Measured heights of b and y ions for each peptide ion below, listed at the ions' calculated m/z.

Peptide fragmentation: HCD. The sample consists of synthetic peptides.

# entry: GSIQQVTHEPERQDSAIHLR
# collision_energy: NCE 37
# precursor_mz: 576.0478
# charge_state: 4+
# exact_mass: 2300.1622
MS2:
145.0608[9] <b_2>
175.1190[19] <y_1>
213.1346[4] <y_3 2+>
258.1448[3] <b_3>
269.6766[1] <y_4 2+>
288.2030[5] <y_2>
348.7112[1] <y_6 2+>
386.2034[2] <b_4>
425.2619[13] <y_3>
441.2372[2] <y_11 3+>
514.2620[1] <b_5>
529.9377[13] <y_13 3+>
538.3460[6] <y_4>
548.3045[7] <y_9 2+>
563.6203[11] <y_14 3+>
596.6431[3] <y_15 3+>
609.3831[4] <y_5>
612.8258[2] <y_10 2+>
639.3293[4] <y_16 3+>
661.3522[100] <y_11 2+>
682.0155[3] <y_17 3+>
696.4152[19] <y_6>
719.7101[2] <y_18 3+>
725.8735[39] <y_12 2+>
794.4030[37] <y_13 2+>
811.4421[4] <y_7>
844.9268[44] <y_14 2+>
894.4610[28] <y_15 2+>
939.5007[5] <y_8>
958.4903[11] <y_16 2+>

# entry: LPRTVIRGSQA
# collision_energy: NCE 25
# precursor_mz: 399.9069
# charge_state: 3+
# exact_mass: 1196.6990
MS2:
418.7769[6] <b_7 2+>
468.2929[6] <b_4>
490.8036[42] <b_9 2+>
542.8147[55] <y_10 2+>
554.8329[100] <b_10 2+>
567.3613[9] <b_5>

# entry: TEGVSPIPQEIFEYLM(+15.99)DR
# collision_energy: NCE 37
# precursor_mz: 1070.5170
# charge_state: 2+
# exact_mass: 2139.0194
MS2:
175.1190[46] <y_1>
231.0975[75] <b_2>
288.1190[100] <b_3>
290.1459[10] <y_2>
387.1874[10] <b_4>
437.1813[10] <y_3>
474.2195[11] <b_5>
550.2654[7] <y_4>
571.2722[8] <b_6>
616.2868[5] <y_9 2+>
684.3563[3] <b_7>
713.3287[13] <y_5>
842.3713[10] <y_6>
989.4397[18] <y_7>
1038.5103[21] <b_10>
1102.5238[10] <y_8>
1231.5664[5] <y_9>

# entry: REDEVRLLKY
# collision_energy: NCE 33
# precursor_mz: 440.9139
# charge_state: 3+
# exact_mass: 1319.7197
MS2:
182.0812[41] <y_1>
286.1510[2] <b_2>
310.1761[5] <y_2>
393.1987[38] <b_6 2+>
396.2605[7] <y_6 2+>
401.1779[22] <b_3>
449.7407[24] <b_7 2+>
506.2827[41] <b_8 2+>
530.2205[24] <b_4>
570.3302[100] <b_9 2+>
629.2889[3] <b_5>

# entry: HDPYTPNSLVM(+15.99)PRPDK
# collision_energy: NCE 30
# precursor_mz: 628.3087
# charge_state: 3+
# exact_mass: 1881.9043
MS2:
147.1128[7] <y_1>
253.0931[100] <b_2>
306.6768[3] <y_5 2+>
359.1925[5] <y_3>
380.1945[4] <y_6 2+>
413.1799[3] <b_7 2+>
429.7287[7] <y_7 2+>
456.6960[15] <b_8 2+>
486.2708[3] <y_8 2+>
513.2092[8] <b_4>
529.7868[3] <y_9 2+>
562.7722[3] <b_10 2+>
612.3464[42] <y_5>
614.2569[30] <b_5>
635.3347[23] <y_11 2+>
685.8585[11] <y_12 2+>
759.3818[29] <y_6>
767.3901[3] <y_13 2+>
815.9165[44] <y_14 2+>
825.3526[7] <b_7>
858.4502[33] <y_7>
868.9067[2] <b_15 2+>
873.4300[6] <y_15 2+>
912.3846[14] <b_8>
971.5342[6] <y_8>
1025.4686[9] <b_9>
1058.5663[8] <y_9>
1124.5371[3] <b_10>
1172.6093[3] <y_10>
1269.6620[14] <y_11>
1370.7097[1] <y_12>

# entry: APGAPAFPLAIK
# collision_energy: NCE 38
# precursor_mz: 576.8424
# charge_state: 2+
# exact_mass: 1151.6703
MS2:
147.1128[13] <y_1>
169.0972[28] <b_2>
226.1186[100] <b_3>
260.1969[10] <y_2>
297.1557[23] <b_4>
331.2340[10] <y_3>
394.2085[3] <b_5>
428.7682[11] <y_8 2+>
444.3181[2] <y_4>
465.2456[1] <b_6>
541.3708[46] <y_5>
612.3140[5] <b_7>
688.4392[11] <y_6>
759.4763[6] <y_7>
822.4509[2] <b_9>
856.5291[30] <y_8>
927.5662[2] <y_9>
984.5877[8] <y_10>

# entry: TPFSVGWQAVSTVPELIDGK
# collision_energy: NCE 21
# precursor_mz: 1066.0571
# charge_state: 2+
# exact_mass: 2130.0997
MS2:
319.1612[14] <y_3>
771.4247[100] <y_7>
1058.5729[43] <y_10>
1073.5415[29] <b_10>
1157.6412[14] <y_11>
1228.6783[14] <y_12>
1360.6896[29] <b_13>
1599.8376[14] <y_15>

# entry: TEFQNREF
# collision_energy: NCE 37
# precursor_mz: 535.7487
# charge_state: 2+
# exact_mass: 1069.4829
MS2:
166.0863[7] <y_1>
231.0975[38] <b_2>
378.1660[2] <b_3>
451.2299[7] <y_3>
565.2729[35] <y_4>
693.3315[52] <y_5>
776.3686[2] <b_6>
840.3999[100] <y_6>
969.4424[9] <y_7>